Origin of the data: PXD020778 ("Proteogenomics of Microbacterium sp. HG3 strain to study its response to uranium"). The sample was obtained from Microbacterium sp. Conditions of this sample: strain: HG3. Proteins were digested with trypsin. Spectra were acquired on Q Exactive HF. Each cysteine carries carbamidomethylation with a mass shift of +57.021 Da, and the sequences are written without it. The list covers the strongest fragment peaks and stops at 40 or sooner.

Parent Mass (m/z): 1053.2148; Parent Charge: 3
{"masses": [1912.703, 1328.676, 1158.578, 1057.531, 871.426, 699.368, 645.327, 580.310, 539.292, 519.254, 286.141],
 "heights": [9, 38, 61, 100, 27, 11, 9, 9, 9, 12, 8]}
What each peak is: {"1057.53": "y9", "1158.58": "y10", "1328.68": "y12", "519.25": "y4", "699.37": "b7", "645.33": "int. PYVGLD", "580.31": "b6-H2O", "286.14": "int. GLD"}
Call: EGLANLTPEPYVGLDLFGITPVENVGWEK
How sure: low, 60%
Other candidates: something else (low, 40%)
Measured neutral mass: 3156.623 Da